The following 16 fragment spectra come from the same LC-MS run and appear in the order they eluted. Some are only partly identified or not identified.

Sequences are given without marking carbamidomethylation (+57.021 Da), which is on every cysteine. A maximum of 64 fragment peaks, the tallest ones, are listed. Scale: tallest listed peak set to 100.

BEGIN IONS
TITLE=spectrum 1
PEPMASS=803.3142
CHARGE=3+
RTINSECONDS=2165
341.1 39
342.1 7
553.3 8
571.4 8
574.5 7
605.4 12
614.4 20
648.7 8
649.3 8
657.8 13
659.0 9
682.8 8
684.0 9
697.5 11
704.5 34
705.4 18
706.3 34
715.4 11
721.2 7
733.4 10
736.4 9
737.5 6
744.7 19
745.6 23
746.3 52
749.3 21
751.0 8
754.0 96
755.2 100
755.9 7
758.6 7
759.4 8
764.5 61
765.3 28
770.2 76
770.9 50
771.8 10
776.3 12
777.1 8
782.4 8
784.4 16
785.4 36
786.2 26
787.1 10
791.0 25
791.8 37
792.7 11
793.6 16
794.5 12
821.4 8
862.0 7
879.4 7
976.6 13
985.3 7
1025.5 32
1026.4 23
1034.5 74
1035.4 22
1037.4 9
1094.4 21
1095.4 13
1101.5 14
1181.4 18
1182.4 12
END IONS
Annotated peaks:
y3	341.1
y5	553.3
b12-H2O^2	605.4
b12^2	614.4
b13-H2O^2	648.7
b13^2	657.8
y13^2	684.0
prec-H3PO4^3	770.9
b16-H2O^2	785.4
y7	821.4
b18-H3PO4^2	879.4
b20-H3PO4^2	985.3
b20-H2O^2	1025.5
b20^2	1034.5
y9	1037.4
y10	1094.4
y10+i	1095.4
y11	1181.4
y11+i	1182.4
Peptide matches:
  TGSEHNGPM[Oxidation]DGQSGSETS[Phospho]PDPPK (65%)
  TGSEHNGPM[Oxidation]DGQSGSET[Phospho]SPDPPK (15%)
  TGSEHNGPM[Oxidation]DGQSGS[Phospho]ETSPDPPK (5%)
These differ only in where the modification sits.

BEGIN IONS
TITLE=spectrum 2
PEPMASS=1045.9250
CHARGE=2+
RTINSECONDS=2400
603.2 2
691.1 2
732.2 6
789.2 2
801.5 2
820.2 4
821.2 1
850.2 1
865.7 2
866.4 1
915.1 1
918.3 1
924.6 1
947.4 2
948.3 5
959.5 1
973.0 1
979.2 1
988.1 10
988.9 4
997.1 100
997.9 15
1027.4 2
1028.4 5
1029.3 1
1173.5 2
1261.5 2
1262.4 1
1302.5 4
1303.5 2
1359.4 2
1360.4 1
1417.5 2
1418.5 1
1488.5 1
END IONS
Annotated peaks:
y5	603.2
b6-H3PO4	691.1
y6	732.2
b7-H3PO4	820.2
b7-H3PO4+i	821.2
prec-H3PO4^2	997.1
y9-H2O	1027.4
b11-H3PO4	1261.5
b11-H3PO4+i	1262.4
y11	1302.5
y11+i	1303.5
b11	1359.4
b11+i	1360.4
Peptide matches:
  YVES[Phospho]DDEKPTDENVNEK (98%)
Elemental formula: C83H128N21O40P; Calculated mass: 2089.8365 Da; Mass error: -0.5 ppm; Cleavages seen: 3 of 16

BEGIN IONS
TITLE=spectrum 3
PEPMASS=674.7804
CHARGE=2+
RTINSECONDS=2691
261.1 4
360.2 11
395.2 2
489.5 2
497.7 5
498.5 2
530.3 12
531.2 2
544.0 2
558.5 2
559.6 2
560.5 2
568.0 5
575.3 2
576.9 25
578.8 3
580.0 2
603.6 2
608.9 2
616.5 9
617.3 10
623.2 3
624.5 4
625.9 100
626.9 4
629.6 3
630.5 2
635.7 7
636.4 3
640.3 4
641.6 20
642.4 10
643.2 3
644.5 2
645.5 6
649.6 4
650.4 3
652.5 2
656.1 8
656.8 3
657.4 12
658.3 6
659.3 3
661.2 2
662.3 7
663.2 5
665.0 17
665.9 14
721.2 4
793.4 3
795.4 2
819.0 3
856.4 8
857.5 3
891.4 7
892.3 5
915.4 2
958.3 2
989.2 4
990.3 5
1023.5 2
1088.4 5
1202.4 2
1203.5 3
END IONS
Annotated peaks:
y2	261.1
y3	360.2
b4-H3PO4	395.2
y5	530.3
y5+i	531.2
prec-H3PO4^2	625.9
b7-H3PO4	721.2
y8	856.4
y8+i	857.5
b9-H3PO4	891.4
b9-H3PO4+i	892.3
b10-H3PO4	990.3
y9	1023.5
b10	1088.4
b11	1202.4
Peptide matches:
  TGS[Phospho]S[Phospho]PTQGIVNK (90%)
  T[Phospho]GSS[Phospho]PTQGIVNK (10%)
These differ only in where the modification sits.
Elemental formula: C49H87N15O25P2; Calculated mass: 1347.5473 Da; Mass error: -0.8 ppm; Cleavages seen: 6 of 11

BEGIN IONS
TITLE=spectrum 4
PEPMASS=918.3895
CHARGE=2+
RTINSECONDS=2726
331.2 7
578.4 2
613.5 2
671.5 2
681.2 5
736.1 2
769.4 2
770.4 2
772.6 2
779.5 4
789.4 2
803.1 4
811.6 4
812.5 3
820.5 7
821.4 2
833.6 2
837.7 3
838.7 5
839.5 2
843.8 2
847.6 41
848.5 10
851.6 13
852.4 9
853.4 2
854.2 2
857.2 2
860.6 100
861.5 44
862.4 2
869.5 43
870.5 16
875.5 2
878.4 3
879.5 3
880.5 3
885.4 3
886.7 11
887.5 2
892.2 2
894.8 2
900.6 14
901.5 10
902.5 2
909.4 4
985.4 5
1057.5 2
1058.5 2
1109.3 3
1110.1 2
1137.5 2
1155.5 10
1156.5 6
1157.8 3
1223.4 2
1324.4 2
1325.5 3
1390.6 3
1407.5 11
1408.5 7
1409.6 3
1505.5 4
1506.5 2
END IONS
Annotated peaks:
y3	331.2
y10^2	578.4
b6	681.2
y6	769.4
y14^2	779.5
y15^2	860.6
prec-H3PO4^2	869.5
prec-H2O^2	909.4
y8	985.4
y10-H3PO4	1057.5
y10-H2O	1137.5
y10	1155.5
y10+i	1156.5
b13-H3PO4	1407.5
b13-H3PO4+i	1408.5
b13	1505.5
b13+i	1506.5
Peptide matches:
  DYSEADGLSERTT[Phospho]PSK (90%)
  DYSEADGLSERT[Phospho]TPSK (10%)
These differ only in where the modification sits.
Elemental formula: C72H115N20O34P; Calculated mass: 1834.7622 Da; Mass error: +1.2 ppm; Cleavages seen: 6 of 15

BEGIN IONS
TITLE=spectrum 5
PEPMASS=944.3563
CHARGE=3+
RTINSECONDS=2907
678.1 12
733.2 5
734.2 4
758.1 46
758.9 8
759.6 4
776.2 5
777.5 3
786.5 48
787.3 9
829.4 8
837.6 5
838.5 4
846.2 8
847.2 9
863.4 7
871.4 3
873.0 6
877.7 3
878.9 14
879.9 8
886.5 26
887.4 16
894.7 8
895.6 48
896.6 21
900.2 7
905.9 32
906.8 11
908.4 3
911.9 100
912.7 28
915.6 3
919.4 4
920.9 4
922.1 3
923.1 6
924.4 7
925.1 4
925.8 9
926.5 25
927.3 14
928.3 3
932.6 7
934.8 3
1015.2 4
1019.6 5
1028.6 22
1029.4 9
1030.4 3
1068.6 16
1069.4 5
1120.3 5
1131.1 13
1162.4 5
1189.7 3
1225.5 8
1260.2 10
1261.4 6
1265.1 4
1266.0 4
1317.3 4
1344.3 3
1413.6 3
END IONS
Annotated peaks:
b6-H3PO4	678.1
y14^2	758.1
b6	776.2
y15^2	786.5
b16-H2O^2	847.2
y17^2	878.9
prec-H3PO4^3	911.9
b17^2	920.9
y20^2	1028.6
y10	1120.3
b11-H3PO4	1162.4
b11	1260.2
b11+i	1261.4
b12	1317.3
b14-H3PO4	1413.6
Peptide matches:
  NS[Phospho]T[Phospho]PSEPDSGQGPPAEEEEGEEEAAK (40%)
  NST[Phospho]PS[Phospho]EPDSGQGPPAEEEEGEEEAAK (25%)
  NS[Phospho]TPS[Phospho]EPDSGQGPPAEEEEGEEEAAK (15%)
These differ only in where the modification sits.

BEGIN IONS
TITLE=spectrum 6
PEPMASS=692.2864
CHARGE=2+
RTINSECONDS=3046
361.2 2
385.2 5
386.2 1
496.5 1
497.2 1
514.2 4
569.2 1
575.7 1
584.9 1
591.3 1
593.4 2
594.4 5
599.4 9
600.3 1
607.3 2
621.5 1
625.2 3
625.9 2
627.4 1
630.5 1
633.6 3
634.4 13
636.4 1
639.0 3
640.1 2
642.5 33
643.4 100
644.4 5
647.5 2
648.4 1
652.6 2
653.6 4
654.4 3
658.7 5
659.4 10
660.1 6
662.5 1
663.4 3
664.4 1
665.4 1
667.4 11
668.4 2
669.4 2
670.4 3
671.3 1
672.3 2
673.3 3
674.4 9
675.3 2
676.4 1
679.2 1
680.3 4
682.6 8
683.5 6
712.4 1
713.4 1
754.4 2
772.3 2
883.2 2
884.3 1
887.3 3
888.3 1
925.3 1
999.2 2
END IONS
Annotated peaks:
y3	385.2
y3+i	386.2
y5-H2O	625.2
prec-H3PO4^2	643.4
y7	887.3
y7+i	888.3
Peptide matches:
  SS[Phospho]LEDEEEPIR (65%)
  S[Phospho]SLEDEEEPIR (30%)
These differ only in where the modification sits.

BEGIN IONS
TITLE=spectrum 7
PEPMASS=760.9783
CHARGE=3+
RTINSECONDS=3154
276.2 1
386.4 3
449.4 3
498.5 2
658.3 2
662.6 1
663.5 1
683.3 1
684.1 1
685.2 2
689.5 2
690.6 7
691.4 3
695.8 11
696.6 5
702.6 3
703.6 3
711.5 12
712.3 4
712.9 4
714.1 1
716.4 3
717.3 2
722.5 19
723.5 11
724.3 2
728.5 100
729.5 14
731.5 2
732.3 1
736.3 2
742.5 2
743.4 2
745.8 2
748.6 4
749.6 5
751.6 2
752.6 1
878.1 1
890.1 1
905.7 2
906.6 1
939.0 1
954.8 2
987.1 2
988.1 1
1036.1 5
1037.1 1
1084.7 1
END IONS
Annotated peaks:
y6^2	386.4
y8-H3PO4^2	449.4
y8^2	498.5
prec-H3PO4^3	728.5
y18-H3PO4^2	987.1
Peptide matches:
  LPS[Phospho]SSSEMGSQDGS[Phospho]PLRETR (25%)
  LPSSSS[Phospho]EMGSQDGS[Phospho]PLRETR (15%)
  LPSS[Phospho]SSEMGSQDGS[Phospho]PLRETR (15%)
  LPSSSSEMGS[Phospho]QDGS[Phospho]PLRETR (15%)
These differ only in where the modification sits.

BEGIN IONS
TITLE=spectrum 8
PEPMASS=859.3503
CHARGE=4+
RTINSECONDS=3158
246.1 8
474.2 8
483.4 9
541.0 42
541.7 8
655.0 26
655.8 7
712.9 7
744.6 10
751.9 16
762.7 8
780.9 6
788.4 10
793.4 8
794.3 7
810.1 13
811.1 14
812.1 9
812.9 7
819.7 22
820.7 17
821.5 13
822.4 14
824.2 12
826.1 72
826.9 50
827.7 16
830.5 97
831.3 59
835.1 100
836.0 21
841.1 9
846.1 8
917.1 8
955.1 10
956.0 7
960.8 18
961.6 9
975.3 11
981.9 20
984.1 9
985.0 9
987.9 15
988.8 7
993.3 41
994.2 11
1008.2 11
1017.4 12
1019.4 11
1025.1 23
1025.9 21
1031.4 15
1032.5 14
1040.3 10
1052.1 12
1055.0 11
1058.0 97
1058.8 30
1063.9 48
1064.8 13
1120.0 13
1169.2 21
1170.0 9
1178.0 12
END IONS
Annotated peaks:
y2	246.1
y4	474.2
y8^2	483.4
y9^2	541.0
y11^2	655.0
b9	824.2
b16^2 or y14^2	827.7
prec-H3PO4^4	835.1
b27^3	987.9
y26^3	993.3
b20-H2O^2 or b30-H3PO4^3	1055.0
b20^2 or b29^3	1063.9
b22-H2O^2	1169.2
b22^2	1178.0
Peptide matches:
  EGEAAGGDHETESTS[Phospho]DKETDIDDRYGDLDAR (65%)
  EGEAAGGDHETES[Phospho]TSDKETDIDDRYGDLDAR (15%)
  EGEAAGGDHET[Phospho]ESTSDKETDIDDRYGDLDAR (10%)
  EGEAAGGDHETEST[Phospho]SDKETDIDDRYGDLDAR (5%)
These differ only in where the modification sits.

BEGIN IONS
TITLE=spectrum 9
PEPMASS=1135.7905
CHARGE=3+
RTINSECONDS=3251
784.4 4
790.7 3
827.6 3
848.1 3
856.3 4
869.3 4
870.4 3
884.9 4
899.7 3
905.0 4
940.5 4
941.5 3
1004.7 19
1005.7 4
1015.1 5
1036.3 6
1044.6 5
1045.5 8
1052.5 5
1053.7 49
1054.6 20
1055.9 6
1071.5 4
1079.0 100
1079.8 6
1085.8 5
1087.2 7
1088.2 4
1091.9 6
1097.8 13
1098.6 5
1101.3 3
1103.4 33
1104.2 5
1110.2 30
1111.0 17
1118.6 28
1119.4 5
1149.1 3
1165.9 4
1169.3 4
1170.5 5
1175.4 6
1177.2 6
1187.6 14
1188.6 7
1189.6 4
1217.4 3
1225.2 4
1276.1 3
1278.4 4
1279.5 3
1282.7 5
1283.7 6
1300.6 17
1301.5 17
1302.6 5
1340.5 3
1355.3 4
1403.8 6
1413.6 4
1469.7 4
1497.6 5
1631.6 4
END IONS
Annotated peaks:
y7	869.3
y15^2	905.0
y17^2 or y18-H3PO4^2	1004.7
y8	1036.3
y18^2	1053.7
prec-H3PO4^3	1103.4
y19^2	1110.2
b11-NH3	1170.5
b11	1187.6
b11+i	1188.6
y10	1278.4
y10+i	1279.5
b12	1300.6
Peptide matches:
  QADVADQQTTELPAENGETENQS[Phospho]PAS[Phospho]EEEK (90%)
Elemental formula: C130H207N37O66P2; Calculated mass: 3404.3454 Da; Mass error: +1.3 ppm; Cleavages seen: 6 of 29

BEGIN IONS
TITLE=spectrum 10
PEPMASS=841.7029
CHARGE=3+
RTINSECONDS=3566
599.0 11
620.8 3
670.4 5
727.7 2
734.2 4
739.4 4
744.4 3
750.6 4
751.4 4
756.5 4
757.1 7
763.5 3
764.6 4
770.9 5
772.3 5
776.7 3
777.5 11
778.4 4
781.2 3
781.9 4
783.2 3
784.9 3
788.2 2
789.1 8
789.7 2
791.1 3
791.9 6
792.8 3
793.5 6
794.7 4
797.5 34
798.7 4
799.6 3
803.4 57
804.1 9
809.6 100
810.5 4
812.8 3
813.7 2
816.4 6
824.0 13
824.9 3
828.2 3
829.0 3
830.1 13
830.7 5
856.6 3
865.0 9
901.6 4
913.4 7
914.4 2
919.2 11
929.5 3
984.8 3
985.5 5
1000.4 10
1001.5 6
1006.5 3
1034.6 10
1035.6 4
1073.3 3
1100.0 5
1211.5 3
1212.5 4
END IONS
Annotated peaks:
y11^2	599.0
y6	670.4
b14-H3PO4^2	757.1
b7-H2O	777.5
y15^2	865.0
y8	913.4
y8+i	914.4
y9	1000.4
y9+i	1001.5
y18^2	1034.6
Peptide matches:
  EPTKPLES[Phospho]PTS[Phospho]PVSNETTSSFK (70%)
  EPTKPLES[Phospho]PT[Phospho]SPVSNETTSSFK (15%)
These differ only in where the modification sits.

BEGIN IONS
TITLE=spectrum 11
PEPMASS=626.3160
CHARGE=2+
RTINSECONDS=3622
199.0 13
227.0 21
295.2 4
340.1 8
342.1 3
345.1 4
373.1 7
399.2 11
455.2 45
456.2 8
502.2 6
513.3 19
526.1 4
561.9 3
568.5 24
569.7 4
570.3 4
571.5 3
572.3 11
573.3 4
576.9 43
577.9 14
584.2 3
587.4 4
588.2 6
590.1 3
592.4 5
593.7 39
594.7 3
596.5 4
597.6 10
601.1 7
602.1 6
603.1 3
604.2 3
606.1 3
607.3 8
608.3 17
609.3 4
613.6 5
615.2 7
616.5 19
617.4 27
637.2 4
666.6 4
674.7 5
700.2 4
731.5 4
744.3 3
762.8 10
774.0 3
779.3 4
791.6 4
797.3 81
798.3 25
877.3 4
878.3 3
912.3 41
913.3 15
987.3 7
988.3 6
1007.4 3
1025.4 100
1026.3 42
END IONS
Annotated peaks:
a2	199.0
b2	227.0
b3	340.1
y3	345.1
y7^2	399.2
b4	455.2
b4+i	456.2
y9^2	513.3
y4	526.1
prec-H3PO4^2	576.9
prec-H2O^2	617.4
y6	700.2
y7-H2O	779.3
y7	797.3
y7+i	798.3
y8	912.3
y8+i	913.3
y9	1025.4
y9+i	1026.3
Peptide matches:
  LLLDPSST[Phospho]PTK (85%)
  LLLDPSS[Phospho]TPTK (10%)
These differ only in where the modification sits.
Elemental formula: C52H91N12O21P; Calculated mass: 1250.6159 Da; Mass error: +1.2 ppm; Cleavages seen: 6 of 10

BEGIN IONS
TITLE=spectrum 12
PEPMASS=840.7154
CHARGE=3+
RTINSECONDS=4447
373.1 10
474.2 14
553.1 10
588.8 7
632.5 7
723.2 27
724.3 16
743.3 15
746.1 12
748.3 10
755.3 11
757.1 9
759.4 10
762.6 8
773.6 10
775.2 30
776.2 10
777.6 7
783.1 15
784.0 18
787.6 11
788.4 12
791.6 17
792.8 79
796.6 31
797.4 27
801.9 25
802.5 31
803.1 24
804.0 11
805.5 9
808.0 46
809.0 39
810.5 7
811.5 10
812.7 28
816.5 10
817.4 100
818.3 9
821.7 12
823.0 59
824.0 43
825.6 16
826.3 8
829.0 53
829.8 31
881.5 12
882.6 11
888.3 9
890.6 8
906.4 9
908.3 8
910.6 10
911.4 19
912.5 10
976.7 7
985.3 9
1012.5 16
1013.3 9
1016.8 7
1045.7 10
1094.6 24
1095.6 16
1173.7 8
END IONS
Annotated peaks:
y3-NH3	373.1
y4	553.1
y6	723.2
y6+i	724.3
y14^2	802.5
b14^2	805.5
prec-H3PO4^3	808.0
y16^2	910.6
y8	911.4
y8+i	912.5
y9	1012.5
y9+i	1013.3
b19-H3PO4^2	1016.8
y19-H3PO4^2 or y18^2	1045.7
y19^2	1094.6
Peptide matches:
  QGFPDRESPVS[Phospho]DLTSTGLYQDK (60%)
  QGFPDRES[Phospho]PVSDLTSTGLYQDK (25%)
These differ only in where the modification sits.

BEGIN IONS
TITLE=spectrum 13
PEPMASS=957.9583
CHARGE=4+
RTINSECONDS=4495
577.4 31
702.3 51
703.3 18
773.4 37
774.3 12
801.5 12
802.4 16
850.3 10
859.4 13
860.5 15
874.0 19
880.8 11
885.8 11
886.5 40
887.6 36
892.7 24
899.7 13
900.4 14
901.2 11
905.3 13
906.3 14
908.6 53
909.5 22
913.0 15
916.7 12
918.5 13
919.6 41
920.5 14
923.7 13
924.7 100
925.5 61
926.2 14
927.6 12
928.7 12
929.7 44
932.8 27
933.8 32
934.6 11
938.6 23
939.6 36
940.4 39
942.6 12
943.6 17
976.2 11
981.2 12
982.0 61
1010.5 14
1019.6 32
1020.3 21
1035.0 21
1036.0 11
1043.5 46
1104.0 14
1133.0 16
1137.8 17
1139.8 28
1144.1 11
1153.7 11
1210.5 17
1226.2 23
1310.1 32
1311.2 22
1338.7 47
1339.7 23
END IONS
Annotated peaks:
y11^2	577.4
y6	702.3
y6+i	703.3
y7	773.4
y7+i	774.3
y8	886.5
b9-H3PO4	908.6
b9-H3PO4+i	909.5
b8	919.6
b8+i	920.5
prec-H3PO4^4	933.8
b27^3	982.0
b28^3	1019.6
y31^3	1139.8
y11	1153.7
b21^2	1226.2
b23^2	1310.1
b24^2	1338.7
Peptide matches:
  VEAIPNS[Phospho]KSEEETS[Phospho]PLVTHQNPAGPVAIAPELESK (35%)
  VEAIPNSKS[Phospho]EEETS[Phospho]PLVTHQNPAGPVAIAPELESK (20%)
  VEAIPNSKSEEET[Phospho]S[Phospho]PLVTHQNPAGPVAIAPELESK (10%)
  VEAIPNSKSEEETS[Phospho]PLVT[Phospho]HQNPAGPVAIAPELESK (5%)
These differ only in where the modification sits.

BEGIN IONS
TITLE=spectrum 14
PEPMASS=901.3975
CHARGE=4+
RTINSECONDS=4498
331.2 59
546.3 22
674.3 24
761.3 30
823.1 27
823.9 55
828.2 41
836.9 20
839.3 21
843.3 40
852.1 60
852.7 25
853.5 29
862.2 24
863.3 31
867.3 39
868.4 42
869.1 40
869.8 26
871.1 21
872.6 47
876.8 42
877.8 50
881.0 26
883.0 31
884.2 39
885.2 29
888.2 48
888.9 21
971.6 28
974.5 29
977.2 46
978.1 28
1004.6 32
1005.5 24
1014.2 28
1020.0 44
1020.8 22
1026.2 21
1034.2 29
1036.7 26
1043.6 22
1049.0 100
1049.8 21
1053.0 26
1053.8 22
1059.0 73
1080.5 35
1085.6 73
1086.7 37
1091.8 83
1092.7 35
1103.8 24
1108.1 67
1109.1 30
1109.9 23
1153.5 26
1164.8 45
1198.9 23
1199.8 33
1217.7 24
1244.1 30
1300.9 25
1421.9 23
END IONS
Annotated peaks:
y3	331.2
y5	546.3
y6	674.3
y7	761.3
y16^2	828.2
prec-H3PO4^4	876.8
b16^2	974.5
y9	1004.6
y9+i	1005.5
y20^2	1085.6
b19^2	1108.1
b20^2	1164.8
b21-H2O^2	1198.9
b25^2	1421.9
Peptide matches:
  EM[Oxidation]PGS[Phospho]NIESS[Phospho]PEVEERPAVLSALDQSQSQPSK (40%)
  EM[Oxidation]PGSNIES[Phospho]S[Phospho]PEVEERPAVLSALDQSQSQPSK (25%)
  EM[Oxidation]PGS[Phospho]NIES[Phospho]SPEVEERPAVLSALDQSQSQPSK (15%)
These differ only in where the modification sits.

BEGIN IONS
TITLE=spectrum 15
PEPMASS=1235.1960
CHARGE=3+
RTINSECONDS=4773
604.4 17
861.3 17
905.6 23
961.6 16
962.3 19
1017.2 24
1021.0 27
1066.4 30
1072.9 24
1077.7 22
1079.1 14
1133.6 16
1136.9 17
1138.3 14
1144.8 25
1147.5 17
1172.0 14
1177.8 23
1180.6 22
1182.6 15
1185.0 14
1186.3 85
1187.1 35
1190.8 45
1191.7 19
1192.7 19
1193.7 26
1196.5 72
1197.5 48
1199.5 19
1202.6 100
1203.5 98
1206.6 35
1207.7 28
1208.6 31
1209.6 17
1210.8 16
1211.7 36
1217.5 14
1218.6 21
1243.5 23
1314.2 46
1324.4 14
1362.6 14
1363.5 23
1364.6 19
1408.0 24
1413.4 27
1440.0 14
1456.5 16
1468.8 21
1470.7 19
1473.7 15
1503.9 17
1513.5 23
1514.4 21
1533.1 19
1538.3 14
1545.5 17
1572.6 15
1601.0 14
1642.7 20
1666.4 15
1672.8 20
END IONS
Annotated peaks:
y6	604.4
b9-H2O	861.3
y9	905.6
b10-H3PO4	962.3
y11	1077.7
y23^2	1147.5
y34^3	1182.6
y12	1192.7
y24^2	1196.5
prec-H3PO4^3	1202.6
y35^3 or b23^2	1206.6
b25^2	1314.2
y27^2	1413.4
Peptide matches:
  SADECDGGST[Phospho]PRPPEDSLSGDSDVDTASTISLLSGK (30%)
  S[Phospho]ADECDGGSTPRPPEDSLSGDSDVDTASTISLLSGK (20%)
  SADECDGGS[Phospho]TPRPPEDSLSGDSDVDTASTISLLSGK (10%)
  SADECDGGSTPRPPEDSLS[Phospho]GDSDVDTASTISLLSGK (10%)
These differ only in where the modification sits.

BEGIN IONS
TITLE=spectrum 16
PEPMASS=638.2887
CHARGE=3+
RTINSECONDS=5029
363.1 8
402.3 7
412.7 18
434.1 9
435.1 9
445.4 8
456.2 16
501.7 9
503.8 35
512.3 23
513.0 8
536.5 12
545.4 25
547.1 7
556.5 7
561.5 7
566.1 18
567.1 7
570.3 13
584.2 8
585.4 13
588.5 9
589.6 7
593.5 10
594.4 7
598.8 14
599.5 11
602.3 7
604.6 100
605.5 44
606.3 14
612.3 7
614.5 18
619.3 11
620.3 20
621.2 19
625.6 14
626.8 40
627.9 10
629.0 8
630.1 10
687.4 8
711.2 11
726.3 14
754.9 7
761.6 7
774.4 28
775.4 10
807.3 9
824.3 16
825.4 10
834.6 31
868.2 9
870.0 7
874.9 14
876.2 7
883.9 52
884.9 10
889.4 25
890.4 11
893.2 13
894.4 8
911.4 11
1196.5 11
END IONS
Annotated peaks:
y8^2	445.4
b8^2	456.2
y9^2	501.7
b9-H2O^2	503.8
y10^2	545.4
b10^2	570.3
b11^2	598.8
y11^2	602.3
y5	604.6
b6	711.2
b7-H3PO4	726.3
y7	774.4
y7+i	775.4
b7-NH3 or y15-H2O^2	807.3
b7	824.3
b7+i	825.4
b15^2	834.6
b16-H2O^2	874.9
b16^2	883.9
y8	889.4
y8+i	890.4
b8	911.4
b11	1196.5
Peptide matches:
  NS[Phospho]DSNLLSLDGLDNEVK (60%)
  NSDS[Phospho]NLLSLDGLDNEVK (30%)
These differ only in where the modification sits.

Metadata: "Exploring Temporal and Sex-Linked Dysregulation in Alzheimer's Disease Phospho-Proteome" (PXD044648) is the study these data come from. This one is from Mus musculus. The sample: material: hippocampus; time: 9 months of age; extract: TiO2-enriched phosphopeptides. The enzyme used for digestion was trypsin. Mass spectrometer LTQ Orbitrap Elite, fragmentation CID. Fragment masses are of low resolution, good to about 0.5 m/z.